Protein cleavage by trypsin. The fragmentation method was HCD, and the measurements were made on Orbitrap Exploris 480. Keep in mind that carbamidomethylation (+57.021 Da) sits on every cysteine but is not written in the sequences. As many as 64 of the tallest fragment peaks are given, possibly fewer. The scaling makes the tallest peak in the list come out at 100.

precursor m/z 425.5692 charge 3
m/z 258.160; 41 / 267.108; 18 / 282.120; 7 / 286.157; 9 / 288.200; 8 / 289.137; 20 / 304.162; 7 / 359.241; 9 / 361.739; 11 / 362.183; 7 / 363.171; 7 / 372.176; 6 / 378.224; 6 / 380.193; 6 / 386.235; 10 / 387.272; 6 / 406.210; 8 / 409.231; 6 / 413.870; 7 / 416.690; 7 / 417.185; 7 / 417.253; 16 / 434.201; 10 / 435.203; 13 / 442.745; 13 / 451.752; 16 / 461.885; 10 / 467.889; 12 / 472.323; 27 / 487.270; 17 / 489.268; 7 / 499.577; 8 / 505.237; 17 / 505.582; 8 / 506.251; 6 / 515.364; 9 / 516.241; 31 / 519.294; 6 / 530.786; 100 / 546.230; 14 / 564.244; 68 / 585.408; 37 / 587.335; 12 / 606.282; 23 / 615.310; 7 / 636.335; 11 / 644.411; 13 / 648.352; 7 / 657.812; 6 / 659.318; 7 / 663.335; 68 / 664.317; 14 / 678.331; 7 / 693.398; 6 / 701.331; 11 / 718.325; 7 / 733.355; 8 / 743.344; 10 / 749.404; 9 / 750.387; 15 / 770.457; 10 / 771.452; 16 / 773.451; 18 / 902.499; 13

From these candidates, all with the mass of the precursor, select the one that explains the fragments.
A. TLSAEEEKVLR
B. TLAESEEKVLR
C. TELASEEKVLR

A
Matches (b and y ions) = 10 for A, 7 for B and 6 for C.

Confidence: confident
Fragment matches:
288.20 → y2 +LR
387.27 → y3 +V
515.36 → y4 +K
644.41 → y5 +E
773.45 → y6 +E
902.50 → y7 +E
451.75 → y7++
487.27 → y8++ +A
530.79 → y9++ +S
587.34 → y10++ +L
378.22 → y6-H2O++
442.75 → y7-H2O++
Probably co-isolated: EHILLAR, 2+, precursor 426.26. Ions: b2 267.11, y3 359.24, b3 380.19, y4 472.32, y5 585.41